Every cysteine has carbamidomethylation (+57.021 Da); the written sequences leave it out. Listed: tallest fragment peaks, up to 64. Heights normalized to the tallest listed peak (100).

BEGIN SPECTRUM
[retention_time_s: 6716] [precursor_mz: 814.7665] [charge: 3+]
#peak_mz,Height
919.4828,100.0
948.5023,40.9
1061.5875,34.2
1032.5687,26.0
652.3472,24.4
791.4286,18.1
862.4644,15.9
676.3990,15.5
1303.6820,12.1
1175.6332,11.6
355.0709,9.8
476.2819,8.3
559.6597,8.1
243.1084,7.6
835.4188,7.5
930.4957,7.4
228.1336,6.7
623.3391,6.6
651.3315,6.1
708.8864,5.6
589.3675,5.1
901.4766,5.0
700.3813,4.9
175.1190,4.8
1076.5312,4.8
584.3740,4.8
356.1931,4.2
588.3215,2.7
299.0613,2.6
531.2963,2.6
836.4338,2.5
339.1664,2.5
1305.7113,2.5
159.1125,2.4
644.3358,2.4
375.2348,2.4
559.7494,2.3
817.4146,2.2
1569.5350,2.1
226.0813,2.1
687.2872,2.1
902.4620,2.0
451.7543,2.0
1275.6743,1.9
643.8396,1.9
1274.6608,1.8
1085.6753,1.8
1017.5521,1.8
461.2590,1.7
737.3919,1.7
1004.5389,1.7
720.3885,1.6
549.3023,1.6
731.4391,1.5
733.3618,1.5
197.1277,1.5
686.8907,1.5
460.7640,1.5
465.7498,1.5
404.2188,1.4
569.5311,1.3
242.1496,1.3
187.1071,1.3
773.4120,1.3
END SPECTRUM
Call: (+42.01)-QLTEMLPSILNQLGADSLTSLR [0.90]
Mods: acetylation on the N-terminus
Chemical formula: C105H180N28O36S
Calculated monoisotopic mass: 2441.2836 Da
Precursor error: -2.4 ppm
Intensity explained: 48%
Bond coverage: 11 of 21
Protein's organism: Homo sapiens
Observed mass: 2441.278 Da
Order not shown by the fragments: Q1-L2, T3-L10, N11-Q12, S20-L21
Peak assignments:
y1	175.12
y3	375.23
y4	476.28
y5	589.37
y6	676.40
y7	791.43
y8	862.46
y9	919.48
y10	1032.57
y12	1274.66
y20^3	720.39
y7-18	773.41
y9-18	901.48
y9-17	902.46
int. LN	228.13
int. QL	242.15
int. NQ	243.11
int. LNQ	356.19
y12 M+1	1275.67

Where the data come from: The sample under study is from Homo sapiens. Experimental condition: strain: NB4; material: cells; medium: RPMI-1640; method: label-free nanoLC-MS/MS, Q Exactive, Top10 HCD. Proteolytic enzyme: trypsin. Method used for fragmentation: HCD.